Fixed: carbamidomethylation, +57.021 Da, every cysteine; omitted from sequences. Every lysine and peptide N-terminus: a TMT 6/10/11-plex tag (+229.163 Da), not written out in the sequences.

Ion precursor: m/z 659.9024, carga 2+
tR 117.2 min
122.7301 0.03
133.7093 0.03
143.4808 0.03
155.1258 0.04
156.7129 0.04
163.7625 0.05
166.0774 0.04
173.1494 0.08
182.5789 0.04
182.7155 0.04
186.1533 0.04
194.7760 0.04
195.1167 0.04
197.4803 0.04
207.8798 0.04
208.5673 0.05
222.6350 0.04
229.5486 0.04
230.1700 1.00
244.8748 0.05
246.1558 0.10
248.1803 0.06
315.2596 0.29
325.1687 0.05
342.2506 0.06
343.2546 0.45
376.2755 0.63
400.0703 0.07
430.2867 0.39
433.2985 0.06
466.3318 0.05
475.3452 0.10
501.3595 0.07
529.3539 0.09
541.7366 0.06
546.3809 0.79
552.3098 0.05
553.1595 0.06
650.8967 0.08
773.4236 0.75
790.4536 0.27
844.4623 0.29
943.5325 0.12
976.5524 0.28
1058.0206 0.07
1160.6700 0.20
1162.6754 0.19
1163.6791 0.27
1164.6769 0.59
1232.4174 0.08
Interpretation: LSVEDAVK
Estimated probability: 0.99
Chemical formula: C53[13C]8H105N11[15N]2O18
Mass error: -0.5 ppm
Share of listed intensity explained: 67%
Bonds covered: 6 of 7
From protein: Epiplakin (EPPK1, P58107)
Location: 1298-1305
Protein's organism: Homo sapiens
Matched peaks:
230.1700 tag ion
315.2596 a1
343.2546 b1
376.2755 y1
430.2867 b2
475.3452 y2
501.3595 a3
529.3539 b3
546.3809 y3
650.8967 p-H2O^2
773.4236 b5
790.4536 y5
844.4623 b6
943.5325 b7
976.5524 y7

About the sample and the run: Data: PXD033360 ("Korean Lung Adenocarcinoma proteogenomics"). The sample was taken from Homo sapiens. Sample conditions: material: lung tissue; clinical group: never-smoker lung adenocarcinoma without EGFR or ALK alteration; extract: tryptic peptides, high-pH reversed-phase fraction, global proteome; fraction: 12. The digesting enzyme was trypsin. For these measurements the instrument was Q Exactive and fragmentation was done by HCD.